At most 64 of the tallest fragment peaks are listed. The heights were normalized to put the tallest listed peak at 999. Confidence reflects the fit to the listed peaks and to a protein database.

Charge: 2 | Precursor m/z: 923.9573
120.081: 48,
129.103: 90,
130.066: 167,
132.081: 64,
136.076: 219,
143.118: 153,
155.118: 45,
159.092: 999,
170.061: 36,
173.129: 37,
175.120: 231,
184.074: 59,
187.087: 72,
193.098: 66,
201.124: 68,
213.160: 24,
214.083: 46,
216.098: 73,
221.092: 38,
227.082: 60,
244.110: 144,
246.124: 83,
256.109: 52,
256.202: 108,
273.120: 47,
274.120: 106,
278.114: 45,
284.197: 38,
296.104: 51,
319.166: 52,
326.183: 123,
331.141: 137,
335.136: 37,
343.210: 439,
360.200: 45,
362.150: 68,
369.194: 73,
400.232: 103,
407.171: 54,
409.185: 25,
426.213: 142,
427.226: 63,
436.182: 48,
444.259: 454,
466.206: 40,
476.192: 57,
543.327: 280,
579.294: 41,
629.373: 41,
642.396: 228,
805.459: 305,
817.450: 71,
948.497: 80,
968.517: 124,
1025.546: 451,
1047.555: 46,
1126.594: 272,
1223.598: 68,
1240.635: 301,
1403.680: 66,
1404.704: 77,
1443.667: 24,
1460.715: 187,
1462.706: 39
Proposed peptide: LSWGYNTGYYVVTPAR
Probability: 99%
Alternatives: nothing close
PTMs: none; Theoretical neutral mass: 1845.9050 Da; Precursor mass error: -2.7 ppm; Explained intensity: 75%; Bonds covered: 12 of 15; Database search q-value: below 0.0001; From protein: PH domain-containing protein (NCU03886, Q7RZE1); Protein positions: 321-336; Species: Neurospora crassa; Order taken from the database: L1-S2, G4-Y5, P14-A15
Fragment assignments: 136.076 [immonium Y]; 159.092 [immonium W]; 173.129 [a2]; 175.120 [y1]; 193.098 [internal GY-CO]; 201.124 [b2]; 216.098 [internal NT]; 221.092 [internal GY]; 244.110 [internal WG]; 246.124 [internal SW-CO]; 256.109 [internal SW-H2O]; 273.120 [internal NTG]; 274.120 [internal SW]; 278.114 [internal YN]; 326.183 [y3-NH3]; 331.141 [internal SWG]; 335.136 [internal GYN]; 343.210 [y3]; 369.194 [b3-H2O]; 407.171 [internal WGY]; 426.213 [b4-H2O]; 436.182 [internal GYNT]; 444.259 [y4]; 543.327 [y5]; 642.396 [y6]; 805.459 [y7]; 968.517 [y8]; 1025.546 [y9]; 1126.594 [y10]; 1240.635 [y11]; 1403.680 [b12]; 1460.715 [y13]

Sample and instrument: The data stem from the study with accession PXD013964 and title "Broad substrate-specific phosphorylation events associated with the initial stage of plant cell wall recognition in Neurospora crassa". Derived from Neurospora crassa. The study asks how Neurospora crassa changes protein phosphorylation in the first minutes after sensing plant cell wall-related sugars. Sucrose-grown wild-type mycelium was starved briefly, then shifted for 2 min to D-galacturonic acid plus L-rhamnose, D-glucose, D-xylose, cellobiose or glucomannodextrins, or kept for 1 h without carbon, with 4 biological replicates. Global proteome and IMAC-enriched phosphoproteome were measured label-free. Digest: trypsin. Run on Q Exactive.